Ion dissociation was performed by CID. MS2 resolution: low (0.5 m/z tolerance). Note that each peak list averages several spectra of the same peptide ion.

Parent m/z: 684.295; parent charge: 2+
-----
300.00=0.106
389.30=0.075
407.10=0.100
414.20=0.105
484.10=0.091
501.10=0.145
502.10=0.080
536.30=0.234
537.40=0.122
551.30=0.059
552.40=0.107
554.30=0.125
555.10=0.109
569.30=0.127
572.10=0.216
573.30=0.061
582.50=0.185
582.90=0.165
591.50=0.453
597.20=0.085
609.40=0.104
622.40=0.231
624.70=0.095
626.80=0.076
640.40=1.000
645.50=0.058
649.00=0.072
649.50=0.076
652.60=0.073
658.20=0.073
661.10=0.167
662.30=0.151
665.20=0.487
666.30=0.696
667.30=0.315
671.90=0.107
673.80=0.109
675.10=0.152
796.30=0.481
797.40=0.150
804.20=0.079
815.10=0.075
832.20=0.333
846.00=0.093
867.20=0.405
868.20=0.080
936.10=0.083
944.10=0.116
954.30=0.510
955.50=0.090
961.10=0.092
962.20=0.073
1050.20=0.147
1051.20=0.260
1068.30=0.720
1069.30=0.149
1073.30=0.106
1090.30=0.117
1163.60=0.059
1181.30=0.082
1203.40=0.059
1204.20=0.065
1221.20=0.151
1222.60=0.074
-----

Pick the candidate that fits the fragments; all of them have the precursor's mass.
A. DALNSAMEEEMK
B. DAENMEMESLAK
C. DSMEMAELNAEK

Candidate A.

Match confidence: 99%
Fragment matches:
| m/z | ion |
|---|---|
| 300.00 | b3 |
| 407.10 | y3 |
| 414.20 | b4 |
| 484.10 | b5-NH3 |
| 501.10 | b5 |
| 572.10 | b6 |
| 591.50 | y10++ |
| 626.80 | y11++ |
| 665.20 | y5 |
| 675.10 | precursor-H2O++ |
| 796.30 | y6 |
| 797.40 | y6 iso1 |
| 804.20 | a8 |
| 815.10 | b8-NH3 |
| 832.20 | b8 |
| 867.20 | y7 |
| 868.20 | y7 iso1 |
| 954.30 | y8 |
| 1068.30 | y9 |
| 1069.30 | y9 iso1 |
| 1073.30 | b10-NH3 |
| 1090.30 | b10 |
| 1181.30 | y10 |
| 1203.40 | b11-H2O |
| 1204.20 | b11-NH3 |